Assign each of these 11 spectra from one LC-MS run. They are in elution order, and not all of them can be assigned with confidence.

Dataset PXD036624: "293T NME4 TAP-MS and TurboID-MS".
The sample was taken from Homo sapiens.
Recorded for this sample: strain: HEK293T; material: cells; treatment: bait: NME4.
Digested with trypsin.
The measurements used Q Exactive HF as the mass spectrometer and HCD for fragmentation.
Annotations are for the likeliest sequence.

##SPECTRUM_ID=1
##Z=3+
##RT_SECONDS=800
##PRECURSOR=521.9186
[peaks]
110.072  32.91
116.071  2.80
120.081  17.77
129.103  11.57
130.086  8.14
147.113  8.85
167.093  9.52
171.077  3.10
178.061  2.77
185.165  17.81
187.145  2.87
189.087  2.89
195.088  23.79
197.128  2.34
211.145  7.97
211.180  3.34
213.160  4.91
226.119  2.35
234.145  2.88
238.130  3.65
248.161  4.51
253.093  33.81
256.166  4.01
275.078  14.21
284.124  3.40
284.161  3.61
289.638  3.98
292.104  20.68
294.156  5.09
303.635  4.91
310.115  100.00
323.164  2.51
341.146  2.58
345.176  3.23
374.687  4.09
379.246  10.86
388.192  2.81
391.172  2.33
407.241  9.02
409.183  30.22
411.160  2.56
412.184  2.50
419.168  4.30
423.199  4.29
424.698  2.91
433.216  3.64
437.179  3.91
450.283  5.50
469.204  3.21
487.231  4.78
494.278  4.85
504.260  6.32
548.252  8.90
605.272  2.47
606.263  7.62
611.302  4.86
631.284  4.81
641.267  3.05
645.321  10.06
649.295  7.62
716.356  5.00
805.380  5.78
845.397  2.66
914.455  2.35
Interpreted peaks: {"immonium H": 110.072, "y1-H2O": 129.103, "y6": 645.321, "y1": 147.113, "y1-NH3": 130.086, "b5": 606.263, "y7": 716.356, "b5++": 303.635, "y8++": 423.199, "y3-NH3": 345.176, "b4": 469.204, "b7++": 424.698, "y2": 234.145, "y8": 845.397, "b3": 341.146, "y6++": 323.164, "b2": 226.119}
Best hit: PQDQHLEAPADQSK, very high
Calculated monoisotopic mass: 1562.7325 Da
Share of listed intensity explained: 21%
Order taken from the database: P1-Q2, P9-Q12

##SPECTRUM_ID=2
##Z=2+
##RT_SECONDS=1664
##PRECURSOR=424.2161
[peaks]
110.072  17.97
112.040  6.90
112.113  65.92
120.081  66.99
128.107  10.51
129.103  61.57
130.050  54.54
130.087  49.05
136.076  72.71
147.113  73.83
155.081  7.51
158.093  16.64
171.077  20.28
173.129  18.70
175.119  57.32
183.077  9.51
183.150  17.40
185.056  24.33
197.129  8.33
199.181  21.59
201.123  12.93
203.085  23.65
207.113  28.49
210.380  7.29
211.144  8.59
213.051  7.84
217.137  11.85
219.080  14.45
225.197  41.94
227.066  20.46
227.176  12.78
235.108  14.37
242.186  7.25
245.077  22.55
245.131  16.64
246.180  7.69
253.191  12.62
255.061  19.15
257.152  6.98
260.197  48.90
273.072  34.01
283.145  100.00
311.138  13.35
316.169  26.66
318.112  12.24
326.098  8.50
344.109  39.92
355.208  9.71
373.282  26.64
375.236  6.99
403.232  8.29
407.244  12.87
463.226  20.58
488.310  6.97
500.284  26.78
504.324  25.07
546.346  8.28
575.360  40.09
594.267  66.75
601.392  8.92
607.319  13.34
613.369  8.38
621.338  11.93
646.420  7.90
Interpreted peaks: {"y1": 147.113, "y1-H2O": 129.103, "a1": 130.050, "y1-NH3": 130.087, "y2": 260.197, "y5": 575.360, "b3": 344.109, "b2": 273.072, "internal AML": 316.169, "y3": 373.282, "y4": 504.324, "a2": 245.077, "b2-H2O": 255.061, "internal DAM": 318.112, "b3-H2O": 326.098, "y2-H2O": 242.186}
Best hit: [Acetyl]-DDAMLLK, moderate

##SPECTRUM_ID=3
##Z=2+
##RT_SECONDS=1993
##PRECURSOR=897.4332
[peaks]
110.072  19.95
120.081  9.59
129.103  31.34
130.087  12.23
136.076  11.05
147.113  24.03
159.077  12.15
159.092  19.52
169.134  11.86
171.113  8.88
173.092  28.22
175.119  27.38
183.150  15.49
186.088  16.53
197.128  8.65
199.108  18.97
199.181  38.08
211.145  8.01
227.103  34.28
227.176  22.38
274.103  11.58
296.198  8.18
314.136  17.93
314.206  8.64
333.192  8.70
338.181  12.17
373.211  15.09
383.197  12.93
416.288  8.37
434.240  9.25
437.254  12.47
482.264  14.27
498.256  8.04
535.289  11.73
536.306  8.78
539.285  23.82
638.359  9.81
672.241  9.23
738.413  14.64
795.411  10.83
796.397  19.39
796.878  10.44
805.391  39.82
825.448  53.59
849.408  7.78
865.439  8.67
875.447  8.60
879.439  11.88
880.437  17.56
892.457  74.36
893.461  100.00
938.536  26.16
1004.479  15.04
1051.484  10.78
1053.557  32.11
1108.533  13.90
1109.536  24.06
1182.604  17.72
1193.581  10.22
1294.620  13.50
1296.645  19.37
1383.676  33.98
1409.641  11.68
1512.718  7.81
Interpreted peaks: {"y7": 892.457, "a2": 199.181, "y1-H2O": 129.103, "y1": 147.113, "b6-H2O": 539.285, "b2": 227.176, "immonium W": 159.092, "internal SEP": 314.136, "y8-NH3": 1004.479, "b5-H2O": 482.264, "y9": 1108.533, "y1-NH3": 130.087, "y4": 535.289, "internal SAD": 274.103, "immonium Y": 136.076, "y6": 795.411, "y3": 434.240, "y2": 333.192, "b3": 314.206, "b3-H2O": 296.198}
Best hit: LLSADGQ[Deamidated]SEPPYTTWK, high
Calculated monoisotopic mass: 1792.8519 Da
Share of listed intensity explained: 32%
Order taken from the database: A4-Q7, S8-E9, P11-Y12

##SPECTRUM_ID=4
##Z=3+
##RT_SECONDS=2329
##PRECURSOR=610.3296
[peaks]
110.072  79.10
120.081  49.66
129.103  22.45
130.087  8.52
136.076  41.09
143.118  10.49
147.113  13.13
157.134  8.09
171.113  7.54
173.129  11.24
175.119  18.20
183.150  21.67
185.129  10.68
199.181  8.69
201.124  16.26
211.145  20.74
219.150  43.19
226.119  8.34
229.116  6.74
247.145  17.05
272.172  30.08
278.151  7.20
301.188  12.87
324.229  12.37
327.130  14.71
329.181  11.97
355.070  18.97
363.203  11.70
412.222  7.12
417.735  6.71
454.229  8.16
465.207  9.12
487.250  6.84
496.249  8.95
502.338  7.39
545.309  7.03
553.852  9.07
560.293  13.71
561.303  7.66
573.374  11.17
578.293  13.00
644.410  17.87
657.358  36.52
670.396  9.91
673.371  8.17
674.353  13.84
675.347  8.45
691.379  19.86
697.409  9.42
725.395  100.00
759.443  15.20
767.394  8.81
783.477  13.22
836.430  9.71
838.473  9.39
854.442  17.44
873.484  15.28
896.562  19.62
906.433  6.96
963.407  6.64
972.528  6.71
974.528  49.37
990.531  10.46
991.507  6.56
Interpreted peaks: {"y6": 725.395, "immonium H": 110.072, "immonium Y": 136.076, "y2": 272.172, "b6": 691.379, "y1": 175.119, "b7": 854.442, "b5": 578.293, "y6++": 363.203, "b7-H2O": 836.430, "y7": 838.473, "b4": 465.207, "b8++": 496.249, "b6-H2O": 673.371, "internal PQVE": 454.229, "b8-H2O++": 487.250, "b8": 991.507}
Best hit: [Acetyl]-DHGLLIYHIPQVEPR, low

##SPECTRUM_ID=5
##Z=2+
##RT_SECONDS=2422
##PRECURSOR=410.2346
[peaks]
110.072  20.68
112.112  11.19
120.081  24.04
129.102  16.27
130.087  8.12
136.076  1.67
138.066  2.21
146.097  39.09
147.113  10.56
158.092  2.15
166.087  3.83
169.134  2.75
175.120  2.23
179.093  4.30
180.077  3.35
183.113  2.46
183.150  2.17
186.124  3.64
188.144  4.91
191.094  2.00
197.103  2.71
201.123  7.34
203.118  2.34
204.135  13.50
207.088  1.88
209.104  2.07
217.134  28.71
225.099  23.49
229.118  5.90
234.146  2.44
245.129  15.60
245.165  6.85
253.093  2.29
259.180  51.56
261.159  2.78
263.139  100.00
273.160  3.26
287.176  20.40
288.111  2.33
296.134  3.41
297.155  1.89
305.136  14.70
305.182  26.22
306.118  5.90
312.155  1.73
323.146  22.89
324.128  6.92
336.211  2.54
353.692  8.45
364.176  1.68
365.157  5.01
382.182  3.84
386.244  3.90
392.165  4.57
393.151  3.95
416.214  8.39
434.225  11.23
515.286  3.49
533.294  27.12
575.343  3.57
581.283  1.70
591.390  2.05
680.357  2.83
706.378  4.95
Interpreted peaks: {"a2": 259.180, "y5": 533.294, "y3": 305.182, "immonium F": 120.081, "b2": 287.176, "y1-H2O": 129.102, "y2": 204.135, "y4": 434.225, "a1": 112.112, "y1": 147.113, "y4-H2O": 416.214, "y1-NH3": 130.087, "b3": 386.244, "y2-H2O": 186.124, "b4": 515.286, "y6": 680.357, "y4-NH3++": 209.104}
Best hit: [Delta:H(2)C(2)]-LFVETGK, moderate

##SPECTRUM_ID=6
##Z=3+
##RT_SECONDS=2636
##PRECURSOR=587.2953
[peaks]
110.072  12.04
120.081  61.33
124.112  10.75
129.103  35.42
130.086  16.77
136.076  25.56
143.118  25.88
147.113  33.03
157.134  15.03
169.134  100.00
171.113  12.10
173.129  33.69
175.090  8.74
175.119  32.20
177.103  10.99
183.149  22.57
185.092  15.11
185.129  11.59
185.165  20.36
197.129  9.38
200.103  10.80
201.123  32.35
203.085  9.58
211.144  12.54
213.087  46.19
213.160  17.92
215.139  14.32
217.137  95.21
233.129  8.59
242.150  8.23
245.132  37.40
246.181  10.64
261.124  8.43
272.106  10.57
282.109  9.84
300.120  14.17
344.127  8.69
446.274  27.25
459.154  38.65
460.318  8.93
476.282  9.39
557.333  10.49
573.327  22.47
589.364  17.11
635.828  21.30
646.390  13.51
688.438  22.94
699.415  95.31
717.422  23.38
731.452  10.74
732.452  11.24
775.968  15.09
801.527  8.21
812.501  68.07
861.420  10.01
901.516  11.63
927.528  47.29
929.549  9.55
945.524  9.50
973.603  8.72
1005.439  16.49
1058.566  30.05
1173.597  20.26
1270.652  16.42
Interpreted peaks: none
Best hit: no peptide assigned

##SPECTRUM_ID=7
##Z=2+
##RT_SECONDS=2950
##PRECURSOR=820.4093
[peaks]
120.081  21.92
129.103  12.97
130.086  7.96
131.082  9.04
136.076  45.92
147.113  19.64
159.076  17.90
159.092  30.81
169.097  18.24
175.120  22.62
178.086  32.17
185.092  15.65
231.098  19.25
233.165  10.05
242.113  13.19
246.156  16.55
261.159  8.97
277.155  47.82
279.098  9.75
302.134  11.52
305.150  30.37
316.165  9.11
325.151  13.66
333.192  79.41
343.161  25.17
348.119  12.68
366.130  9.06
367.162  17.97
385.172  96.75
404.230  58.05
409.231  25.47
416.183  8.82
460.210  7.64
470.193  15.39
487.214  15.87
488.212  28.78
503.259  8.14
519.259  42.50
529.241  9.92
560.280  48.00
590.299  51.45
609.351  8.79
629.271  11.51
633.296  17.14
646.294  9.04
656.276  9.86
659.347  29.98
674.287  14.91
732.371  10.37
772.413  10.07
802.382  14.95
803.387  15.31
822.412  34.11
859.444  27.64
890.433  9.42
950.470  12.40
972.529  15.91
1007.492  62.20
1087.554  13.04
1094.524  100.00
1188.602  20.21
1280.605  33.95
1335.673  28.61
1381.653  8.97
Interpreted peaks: {"a2": 277.155, "immonium Y": 136.076, "a1": 178.086, "b2": 305.150, "y11": 1335.673, "y7": 859.444, "y3": 409.231, "y1": 175.120, "immonium F": 120.081, "y10": 1188.602, "y8": 972.529, "y9": 1087.554, "y6": 772.413, "y5": 609.351}
Best hit: [Acetyl]-YVFTDISYSIPHR, moderate

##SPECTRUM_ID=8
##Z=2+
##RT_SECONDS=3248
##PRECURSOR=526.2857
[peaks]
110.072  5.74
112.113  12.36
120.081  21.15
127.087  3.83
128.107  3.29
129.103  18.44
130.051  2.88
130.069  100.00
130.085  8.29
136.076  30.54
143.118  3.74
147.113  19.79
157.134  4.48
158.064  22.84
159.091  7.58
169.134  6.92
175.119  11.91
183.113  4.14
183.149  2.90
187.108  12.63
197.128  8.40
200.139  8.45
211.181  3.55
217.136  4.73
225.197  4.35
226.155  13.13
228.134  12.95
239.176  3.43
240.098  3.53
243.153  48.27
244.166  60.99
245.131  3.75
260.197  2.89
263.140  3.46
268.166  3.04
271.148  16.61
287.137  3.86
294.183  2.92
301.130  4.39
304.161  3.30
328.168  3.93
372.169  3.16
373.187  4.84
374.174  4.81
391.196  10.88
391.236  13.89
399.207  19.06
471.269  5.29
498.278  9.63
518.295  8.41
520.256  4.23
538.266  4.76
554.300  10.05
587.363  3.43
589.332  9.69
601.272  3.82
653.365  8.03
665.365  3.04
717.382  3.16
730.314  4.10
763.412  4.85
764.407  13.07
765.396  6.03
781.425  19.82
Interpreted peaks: {"a1": 130.069, "y2": 244.166, "a2": 243.153, "immonium Y": 136.076, "b1": 158.064, "immonium F": 120.081, "y6": 781.425, "y1": 147.113, "b3": 399.207, "y1-H2O": 129.103, "b2": 271.148, "y3": 391.236, "y2-H2O": 226.155, "y6-NH3": 764.407, "internal QV": 228.134, "internal QVY": 391.196, "y4": 554.300, "b4": 498.278, "internal QV-CO": 200.139, "y1-NH3": 130.085, "y5": 653.365, "internal QVYF": 538.266, "internal FP-CO": 217.136, "internal FP": 245.131, "internal VY": 263.140}
Best hit: [Delta:H(2)C(2)]-MIQVYFPK, high
Calculated monoisotopic mass: 1050.5572 Da
Share of listed intensity explained: 72%
Order taken from the database: none

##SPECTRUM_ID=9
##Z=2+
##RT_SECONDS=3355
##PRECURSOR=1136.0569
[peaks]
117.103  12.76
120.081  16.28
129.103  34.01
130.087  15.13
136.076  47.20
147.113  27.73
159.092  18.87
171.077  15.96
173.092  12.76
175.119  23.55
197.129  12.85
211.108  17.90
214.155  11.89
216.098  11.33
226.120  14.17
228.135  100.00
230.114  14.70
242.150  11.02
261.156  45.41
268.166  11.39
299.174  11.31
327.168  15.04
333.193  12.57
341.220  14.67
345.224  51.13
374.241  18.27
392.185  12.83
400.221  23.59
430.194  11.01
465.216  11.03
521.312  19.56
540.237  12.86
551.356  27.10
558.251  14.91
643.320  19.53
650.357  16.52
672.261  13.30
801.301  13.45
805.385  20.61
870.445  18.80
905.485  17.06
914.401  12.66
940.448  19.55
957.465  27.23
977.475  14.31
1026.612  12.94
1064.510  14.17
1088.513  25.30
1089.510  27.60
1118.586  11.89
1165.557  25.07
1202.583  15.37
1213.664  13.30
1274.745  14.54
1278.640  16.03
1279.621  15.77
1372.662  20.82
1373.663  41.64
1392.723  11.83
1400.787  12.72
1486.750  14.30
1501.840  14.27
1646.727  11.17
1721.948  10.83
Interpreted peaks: {"b2": 228.135, "immonium Y": 136.076, "y2": 261.156, "y12": 1373.663, "y1-H2O": 129.103, "y1": 147.113, "y9 iso1": 1089.510, "y8": 957.465, "y9": 1088.513, "y4": 521.312, "y8-NH3": 940.448, "y7": 870.445, "y3": 374.241, "b2-NH3": 211.108, "y5": 650.357, "immonium F": 120.081, "y1-NH3": 130.087, "b3": 341.220, "y13": 1486.750, "internal QLG": 299.174}
Best hit: VQLGGSDQLGN[Deamidated]IMSGYEFINK, moderate

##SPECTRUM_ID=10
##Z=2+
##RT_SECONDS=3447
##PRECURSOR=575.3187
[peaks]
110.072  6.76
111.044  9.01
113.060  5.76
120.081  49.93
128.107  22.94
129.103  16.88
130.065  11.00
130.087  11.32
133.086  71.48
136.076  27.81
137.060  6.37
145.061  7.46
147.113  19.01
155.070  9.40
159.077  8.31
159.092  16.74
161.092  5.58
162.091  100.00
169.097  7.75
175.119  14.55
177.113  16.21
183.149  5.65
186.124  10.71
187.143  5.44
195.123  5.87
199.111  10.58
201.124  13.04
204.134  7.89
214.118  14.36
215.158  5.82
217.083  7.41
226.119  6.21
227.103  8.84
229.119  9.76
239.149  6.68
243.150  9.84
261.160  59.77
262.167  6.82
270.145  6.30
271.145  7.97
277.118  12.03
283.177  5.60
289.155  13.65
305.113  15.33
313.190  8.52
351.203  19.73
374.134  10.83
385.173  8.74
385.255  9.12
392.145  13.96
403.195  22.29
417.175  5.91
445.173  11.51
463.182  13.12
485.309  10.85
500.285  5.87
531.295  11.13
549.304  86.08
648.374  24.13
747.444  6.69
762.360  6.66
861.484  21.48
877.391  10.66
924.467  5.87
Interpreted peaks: {"a1": 162.091, "y5": 549.304, "a2": 261.160, "immonium F": 120.081, "y6": 648.374, "b3": 403.195, "y8": 861.484, "y3": 351.203, "y1": 147.113, "y1-H2O": 129.103, "internal VN": 214.118, "b2": 289.155, "y1-NH3": 130.087, "y5-H2O": 531.295, "y2-H2O": 186.124, "internal VNV": 313.190, "b2-H2O": 271.145, "y2": 204.134, "y7": 747.444}
Best hit: [Acetyl]-FVNVVPTFGK, moderate

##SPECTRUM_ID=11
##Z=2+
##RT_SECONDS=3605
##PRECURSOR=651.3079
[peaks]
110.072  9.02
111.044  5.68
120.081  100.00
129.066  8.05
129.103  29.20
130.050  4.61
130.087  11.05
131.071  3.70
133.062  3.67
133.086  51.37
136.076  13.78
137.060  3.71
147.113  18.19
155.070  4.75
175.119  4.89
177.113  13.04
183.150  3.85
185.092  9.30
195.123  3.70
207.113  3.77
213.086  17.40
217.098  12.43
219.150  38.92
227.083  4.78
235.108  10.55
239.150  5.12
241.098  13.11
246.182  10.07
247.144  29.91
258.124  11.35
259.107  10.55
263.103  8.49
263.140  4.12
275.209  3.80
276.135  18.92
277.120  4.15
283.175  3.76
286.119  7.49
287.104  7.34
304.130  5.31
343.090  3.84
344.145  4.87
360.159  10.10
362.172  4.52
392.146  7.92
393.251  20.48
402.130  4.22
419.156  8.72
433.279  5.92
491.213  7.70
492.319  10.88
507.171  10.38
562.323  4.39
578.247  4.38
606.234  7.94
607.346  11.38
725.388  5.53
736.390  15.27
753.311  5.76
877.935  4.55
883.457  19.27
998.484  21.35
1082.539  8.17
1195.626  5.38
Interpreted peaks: {"immonium F": 120.081, "y1-H2O": 129.103, "y8": 998.484, "y3": 393.251, "y7": 883.457, "a2": 276.135, "y1": 147.113, "y6": 736.390, "y5": 607.346, "y1-NH3": 130.087, "y4": 492.319, "internal DFED": 507.171, "y2": 246.182, "b3": 419.156, "a1": 129.066, "internal DFE": 392.146, "internal FEDV": 491.213, "b2-H2O": 286.119, "b2-NH3": 287.104, "b2": 304.130, "internal EDV": 344.145, "internal DVF": 362.172, "b3-NH3": 402.130}
Best hit: [Acetyl]-NFDFEDVFVK, low